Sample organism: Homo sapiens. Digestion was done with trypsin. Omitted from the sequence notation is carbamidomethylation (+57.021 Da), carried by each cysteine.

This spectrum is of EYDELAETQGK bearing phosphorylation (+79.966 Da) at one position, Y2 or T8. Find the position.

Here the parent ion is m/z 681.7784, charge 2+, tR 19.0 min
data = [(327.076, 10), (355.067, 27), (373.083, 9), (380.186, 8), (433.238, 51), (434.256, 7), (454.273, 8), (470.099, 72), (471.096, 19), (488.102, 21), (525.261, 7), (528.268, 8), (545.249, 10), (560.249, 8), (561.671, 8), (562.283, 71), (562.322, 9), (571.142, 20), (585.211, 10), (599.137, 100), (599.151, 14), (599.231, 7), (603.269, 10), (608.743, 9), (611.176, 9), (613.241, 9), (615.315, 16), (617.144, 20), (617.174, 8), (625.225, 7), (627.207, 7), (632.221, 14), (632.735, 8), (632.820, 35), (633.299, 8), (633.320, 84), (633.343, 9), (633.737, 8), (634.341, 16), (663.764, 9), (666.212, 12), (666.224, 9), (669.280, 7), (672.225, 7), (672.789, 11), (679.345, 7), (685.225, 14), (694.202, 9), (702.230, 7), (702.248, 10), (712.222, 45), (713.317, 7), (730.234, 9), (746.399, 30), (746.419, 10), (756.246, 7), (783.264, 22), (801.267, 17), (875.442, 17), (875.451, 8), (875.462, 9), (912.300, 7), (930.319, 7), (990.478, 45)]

Take y4 at 433.238, y5 at 562.283 and y6 at 633.320: this evidence fits Y2 and not T8. The modification resides on Y2; written in full, EY[+79.9663]DELAETQGK.

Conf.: 0.99
Fragment annotation: {"433.238": "y4", "562.283": "y5", "633.320": "y6", "746.399": "y7", "875.451": "y8", "990.478": "y9", "373.083": "b2", "488.102": "b3", "617.144": "b4", "730.234": "b5", "801.267": "b6", "930.319": "b7", "545.249": "y5-17", "615.315": "y6-18", "608.743": "y10-17^2+", "355.067": "b2-18", "470.099": "b3-18", "599.137": "b4-18", "712.222": "b5-18", "783.264": "b6-18", "912.300": "b7-18"}